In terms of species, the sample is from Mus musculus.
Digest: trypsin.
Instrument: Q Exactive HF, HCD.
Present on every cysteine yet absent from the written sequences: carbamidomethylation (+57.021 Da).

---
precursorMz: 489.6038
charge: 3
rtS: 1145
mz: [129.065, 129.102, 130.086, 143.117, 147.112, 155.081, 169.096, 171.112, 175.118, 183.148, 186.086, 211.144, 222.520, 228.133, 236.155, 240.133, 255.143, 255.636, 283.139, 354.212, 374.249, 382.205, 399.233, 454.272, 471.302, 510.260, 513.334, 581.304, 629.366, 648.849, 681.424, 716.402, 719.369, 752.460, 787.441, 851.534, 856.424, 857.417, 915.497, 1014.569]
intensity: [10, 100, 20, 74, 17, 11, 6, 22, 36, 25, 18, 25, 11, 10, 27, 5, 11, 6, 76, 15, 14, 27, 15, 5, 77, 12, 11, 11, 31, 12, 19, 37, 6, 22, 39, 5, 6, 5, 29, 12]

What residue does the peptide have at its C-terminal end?
Arginine, R.

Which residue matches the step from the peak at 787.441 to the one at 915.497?
Delta = 128.056; match: glutamine (Q) (residue mass 128.059).

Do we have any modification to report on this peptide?
No, there is none to report.

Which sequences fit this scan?
AVPGQVQASGTPAKR, secure

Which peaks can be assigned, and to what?
143.117	a2
155.081	int. PG
169.096	int. PA
171.112	b2
175.118	y1
186.086	int. GQ
228.133	int. QV
236.155	y4^2
283.139	int. PGQ
374.249	y3
382.205	int. VPGQ
454.272	y4-NH3
471.302	y4
581.304	int. PGQVQA
629.366	y6
648.849	y13^2
716.402	y7
787.441	y8
915.497	y9
1014.569	y10

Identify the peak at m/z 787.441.
The annotation at m/z 787.441 is y8, which stands for the last 8 residues (ASGTPAKR), charge 1+.

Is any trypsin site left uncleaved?
The number of missed sites is 1: after K14.

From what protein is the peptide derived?
Active regulator of SIRT1 (Rps19bp1, Q8C6B9), residues 21 to 35.